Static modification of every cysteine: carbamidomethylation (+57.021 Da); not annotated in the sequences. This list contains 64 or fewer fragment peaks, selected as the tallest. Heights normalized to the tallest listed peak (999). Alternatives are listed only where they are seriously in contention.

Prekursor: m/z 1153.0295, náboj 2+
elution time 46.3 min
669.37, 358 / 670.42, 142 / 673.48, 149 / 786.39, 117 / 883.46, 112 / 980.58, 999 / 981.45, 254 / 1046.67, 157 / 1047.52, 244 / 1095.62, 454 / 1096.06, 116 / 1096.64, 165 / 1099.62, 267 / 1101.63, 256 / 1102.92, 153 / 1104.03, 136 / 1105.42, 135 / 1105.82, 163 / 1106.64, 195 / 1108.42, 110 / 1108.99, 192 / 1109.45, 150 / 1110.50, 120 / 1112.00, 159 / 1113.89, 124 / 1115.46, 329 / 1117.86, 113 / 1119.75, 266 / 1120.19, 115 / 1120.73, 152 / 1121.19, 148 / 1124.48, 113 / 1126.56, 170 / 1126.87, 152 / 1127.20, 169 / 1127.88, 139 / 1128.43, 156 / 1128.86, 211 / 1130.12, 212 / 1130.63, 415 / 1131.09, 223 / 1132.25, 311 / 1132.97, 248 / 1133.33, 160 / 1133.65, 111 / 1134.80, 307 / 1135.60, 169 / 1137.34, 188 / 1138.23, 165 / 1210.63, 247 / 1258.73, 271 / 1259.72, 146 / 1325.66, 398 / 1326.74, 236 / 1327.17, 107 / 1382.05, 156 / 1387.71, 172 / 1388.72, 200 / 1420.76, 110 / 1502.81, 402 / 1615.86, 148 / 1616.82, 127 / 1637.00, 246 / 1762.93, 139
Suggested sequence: LVTDNFLEDYDPTIEDSYR
Conf.: 0.99
Next best: none in contention
Modified residues: none
Elemental formula: C102H149N23O38
Calculated monoisotopic mass: 2304.0434 Da
Precursor mass error: +0.5 ppm
Bonds covered: 8 of 18
Precursor neutral mass: 2304.044 Da
Order taken from the database: L1-N5, E8-D9, T13-I14, E15-R19
Peak annotations: 980.58 -> y(8), 1095.62 -> y(9), 1502.81 -> y(12), 1325.66 -> b(11), 669.37 -> y(5), 1258.73 -> y(10), 981.45 -> y(8) M+1, 1210.63 -> b(10), 1637.00 -> b(14), 1047.52 -> b(9), 1326.74 -> b(11) M+1, 673.48 -> b(6)-NH3, 1615.86 -> y(13), 1259.72 -> y(10) M+1, 670.42 -> y(5) M+1, 1762.93 -> y(14), 1616.82 -> y(13) M+1, 883.46 -> y(7)

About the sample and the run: Recorded for this sample: organism: marine plankton community; material: particulate biomass on filter; setting: 500 m depth; station: 5. Peptides were generated by digestion with trypsin. What were the spectra measured on? Orbitrap Fusion. MS2 resolution: low (0.5 m/z tolerance).